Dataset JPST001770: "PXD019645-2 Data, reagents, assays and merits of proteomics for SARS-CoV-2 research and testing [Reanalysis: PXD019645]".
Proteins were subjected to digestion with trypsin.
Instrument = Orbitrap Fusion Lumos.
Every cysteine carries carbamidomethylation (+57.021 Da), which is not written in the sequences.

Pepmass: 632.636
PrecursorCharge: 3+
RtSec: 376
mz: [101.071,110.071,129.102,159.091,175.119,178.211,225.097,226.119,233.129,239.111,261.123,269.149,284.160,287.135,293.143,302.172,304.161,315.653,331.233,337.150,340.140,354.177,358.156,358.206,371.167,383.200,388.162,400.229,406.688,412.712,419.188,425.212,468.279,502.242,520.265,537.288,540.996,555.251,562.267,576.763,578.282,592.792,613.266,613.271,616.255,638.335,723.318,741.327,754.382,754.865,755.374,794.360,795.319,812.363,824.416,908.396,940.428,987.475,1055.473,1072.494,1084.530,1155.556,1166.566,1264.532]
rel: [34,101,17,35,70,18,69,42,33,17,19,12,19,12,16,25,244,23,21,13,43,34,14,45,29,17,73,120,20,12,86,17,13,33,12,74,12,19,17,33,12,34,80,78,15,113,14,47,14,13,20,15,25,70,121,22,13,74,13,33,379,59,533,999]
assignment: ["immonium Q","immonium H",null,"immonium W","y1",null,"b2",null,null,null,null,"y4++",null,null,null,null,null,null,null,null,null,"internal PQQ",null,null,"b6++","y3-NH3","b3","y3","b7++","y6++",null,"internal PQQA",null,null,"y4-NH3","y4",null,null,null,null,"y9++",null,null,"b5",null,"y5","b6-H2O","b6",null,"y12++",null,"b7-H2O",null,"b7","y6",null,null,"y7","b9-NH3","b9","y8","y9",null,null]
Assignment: HSYPQQAPYWTHPQR
How sure: 99%
Calculated monoisotopic mass: 1894.8863 Da | Share of listed intensity explained: 41% | Bonds covered: 11 of 14 | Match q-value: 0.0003 | Observed mass: 1894.886 Da | Stretches of unproven order: H1-S2, P4-Q5, P13-Q14